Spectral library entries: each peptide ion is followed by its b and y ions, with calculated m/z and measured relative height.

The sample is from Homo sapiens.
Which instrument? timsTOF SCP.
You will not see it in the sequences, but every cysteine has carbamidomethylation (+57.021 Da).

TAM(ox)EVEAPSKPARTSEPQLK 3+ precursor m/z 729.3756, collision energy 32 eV
x=260.197 y=43 y2
x=320.127 y=80 b3
x=449.170 y=51 b4
x=485.308 y=71 y4
x=548.238 y=55 b5
x=677.281 y=60 b6
x=719.904 y=80 y13 2+
x=755.423 y=14 y14 2+
x=819.944 y=85 y15 2+
x=869.478 y=67 y16 2+
x=934.000 y=83 y17 2+
x=963.965 y=100 b18 2+

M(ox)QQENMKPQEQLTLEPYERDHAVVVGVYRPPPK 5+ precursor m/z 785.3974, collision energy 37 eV
x=276.101 y=34 b2
x=404.160 y=33 b3
x=438.271 y=58 y4
x=506.801 y=51 y9 2+
x=533.202 y=45 b4
x=556.335 y=41 y10 2+
x=566.250 y=100 b9 2+
x=594.372 y=43 y5
x=694.800 y=52 b11 2+
x=757.436 y=38 y6
x=778.286 y=42 b6
x=801.866 y=41 b13 2+
x=856.504 y=36 y7
x=913.525 y=24 y8
x=971.456 y=69 b16 2+
x=1012.594 y=33 y9
x=1111.662 y=23 y10
x=1161.124 y=43 y20 2+
x=1406.655 y=5 b23 2+

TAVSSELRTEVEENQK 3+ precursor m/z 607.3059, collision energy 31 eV
x=272.160 y=23 b3
x=275.171 y=35 y2
x=359.193 y=26 b4
x=389.214 y=41 y3
x=518.257 y=28 y4
x=566.783 y=50 y9 2+
x=587.309 y=32 b11 2+
x=623.325 y=26 y10 2+
x=647.299 y=6 y5
x=688.351 y=28 b7
x=731.363 y=47 y12 2+
x=746.368 y=17 y6
x=774.879 y=100 y13 2+
x=824.413 y=38 y14 2+
x=859.931 y=30 y15 2+
x=945.500 y=10 b9
x=976.458 y=14 y8

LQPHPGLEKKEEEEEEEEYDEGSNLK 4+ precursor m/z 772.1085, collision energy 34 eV
x=242.150 y=35 b2
x=374.240 y=69 y3
x=463.217 y=65 y8 2+
x=476.262 y=72 b4
x=518.293 y=60 y5
x=647.336 y=49 y6
x=743.420 y=62 b7
x=758.394 y=100 b13 2+
x=762.363 y=78 y7
x=925.426 y=46 y8
x=951.958 y=54 b16 2+
x=1081.000 y=42 b18 2+
x=1312.554 y=42 y11

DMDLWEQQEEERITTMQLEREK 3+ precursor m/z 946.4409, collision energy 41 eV
x=362.102 y=100 b3
x=475.186 y=44 b4
x=568.292 y=29 y9 2+
x=624.834 y=21 y10 2+
x=661.265 y=26 b5
x=674.383 y=33 y5
x=767.406 y=45 y12 2+
x=790.308 y=18 b6
x=795.330 y=24 b12 2+
x=802.442 y=35 y6
x=831.928 y=51 y13 2+
x=896.449 y=22 y14 2+
x=918.366 y=11 b7
x=960.478 y=25 y15 2+
x=1024.507 y=40 y16 2+
x=1046.425 y=27 b8
x=1089.029 y=26 y17 2+
x=1135.578 y=3 y9
x=1182.068 y=9 y18 2+
x=1238.610 y=18 y19 2+

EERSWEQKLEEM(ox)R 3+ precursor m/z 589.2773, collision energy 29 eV
x=411.213 y=74 y6 2+
x=415.194 y=47 b3
x=451.197 y=62 y3
x=475.242 y=100 y7 2+
x=502.226 y=39 b4
x=537.254 y=59 b8 2+
x=580.240 y=57 y4
x=593.796 y=14 b9 2+
x=632.803 y=11 y9 2+
x=658.318 y=65 b10 2+
x=676.319 y=74 y10 2+
x=688.305 y=59 b5
x=693.324 y=49 y5
x=722.839 y=53 b11 2+
x=817.348 y=69 b6
x=818.891 y=42 y12 2+
x=821.419 y=58 y6
x=945.406 y=37 b7
x=949.477 y=32 y7
x=1073.501 y=35 b8
x=1078.520 y=42 y8

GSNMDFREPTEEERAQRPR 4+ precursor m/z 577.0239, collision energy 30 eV
x=259.104 y=53 b3
x=272.172 y=27 y2
x=390.144 y=72 b4
x=428.273 y=41 y3
x=456.760 y=49 y7 2+
x=521.281 y=100 y8 2+
x=556.331 y=25 y4
x=568.245 y=9 b10 2+
x=585.802 y=40 y9 2+
x=627.369 y=40 y5
x=636.326 y=63 y10 2+
x=684.853 y=55 y11 2+
x=749.374 y=41 y12 2+
x=808.341 y=67 b7
x=875.378 y=20 b15 2+
x=937.383 y=32 b8
x=1135.484 y=11 b10